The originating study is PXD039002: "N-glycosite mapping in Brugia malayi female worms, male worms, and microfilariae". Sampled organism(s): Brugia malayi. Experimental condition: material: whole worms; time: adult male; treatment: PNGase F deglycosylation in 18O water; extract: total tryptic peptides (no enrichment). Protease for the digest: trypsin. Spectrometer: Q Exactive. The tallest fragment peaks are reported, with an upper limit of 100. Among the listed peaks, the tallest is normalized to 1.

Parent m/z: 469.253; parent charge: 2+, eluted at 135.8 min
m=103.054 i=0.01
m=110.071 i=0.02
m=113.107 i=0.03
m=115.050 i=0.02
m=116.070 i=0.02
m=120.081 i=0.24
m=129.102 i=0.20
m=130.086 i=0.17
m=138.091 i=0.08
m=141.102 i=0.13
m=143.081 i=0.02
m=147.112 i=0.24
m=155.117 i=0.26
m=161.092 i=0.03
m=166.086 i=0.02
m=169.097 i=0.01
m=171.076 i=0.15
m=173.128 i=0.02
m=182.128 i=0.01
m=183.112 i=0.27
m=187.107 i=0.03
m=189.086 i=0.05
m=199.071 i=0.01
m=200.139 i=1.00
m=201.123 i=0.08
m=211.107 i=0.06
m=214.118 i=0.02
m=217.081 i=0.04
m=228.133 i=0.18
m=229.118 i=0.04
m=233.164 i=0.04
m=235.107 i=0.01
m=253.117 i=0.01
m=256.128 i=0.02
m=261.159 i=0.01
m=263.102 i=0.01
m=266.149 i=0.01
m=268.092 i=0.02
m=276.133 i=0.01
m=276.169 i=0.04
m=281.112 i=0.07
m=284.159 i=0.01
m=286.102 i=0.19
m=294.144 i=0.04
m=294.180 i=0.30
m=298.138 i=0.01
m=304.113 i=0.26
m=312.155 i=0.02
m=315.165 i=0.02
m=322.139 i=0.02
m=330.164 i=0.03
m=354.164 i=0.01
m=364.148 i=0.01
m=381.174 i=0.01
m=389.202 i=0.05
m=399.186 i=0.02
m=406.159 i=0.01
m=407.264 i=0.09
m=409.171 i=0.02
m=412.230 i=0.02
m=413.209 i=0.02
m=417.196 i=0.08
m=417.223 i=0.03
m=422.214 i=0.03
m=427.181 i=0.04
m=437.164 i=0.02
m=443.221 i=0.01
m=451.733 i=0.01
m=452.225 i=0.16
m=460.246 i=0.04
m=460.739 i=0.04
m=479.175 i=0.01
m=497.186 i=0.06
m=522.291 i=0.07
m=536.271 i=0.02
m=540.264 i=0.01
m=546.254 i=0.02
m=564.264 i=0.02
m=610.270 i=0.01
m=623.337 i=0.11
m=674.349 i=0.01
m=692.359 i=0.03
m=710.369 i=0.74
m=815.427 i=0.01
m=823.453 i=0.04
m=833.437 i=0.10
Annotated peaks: 120.081 -> F immonium; 129.102 -> y1-H2O; 130.086 -> y1-NH3; 147.112 -> y1; 161.092 -> internal ST-CO; 171.076 -> internal ST-H2O; 173.128 -> internal LS-CO; 183.112 -> internal LS-H2O; 189.086 -> internal ST; 199.071 -> internal TD-H2O; 200.139 -> a2; 201.123 -> internal LS; 211.107 -> b2-NH3; 217.081 -> internal TD; 228.133 -> b2; 229.118 -> internal DL; 233.164 -> internal LF-CO; 261.159 -> internal LF; 276.169 -> y2-H2O; 286.102 -> internal STD-H2O; 294.180 -> y2; 298.138 -> b3-NH3; 304.113 -> internal STD; 312.155 -> internal TDL-H2O; 315.165 -> b3; 330.164 -> internal TDL; 399.186 -> b4-NH3; 407.264 -> y3; 412.230 -> y7++; 417.196 -> internal LSTD; 460.246 -> precursor-H2O++; 460.739 -> precursor-NH3++; 522.291 -> y4; 623.337 -> y5; 692.359 -> y6-H2O; 710.369 -> y6; 823.453 -> y7
Leading candidate: NLSTDLFK 0.99
Calculated mass: 936.4916 Da | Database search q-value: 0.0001 | Measured neutral mass: 936.491 Da | Residues whose order the peaks leave open: none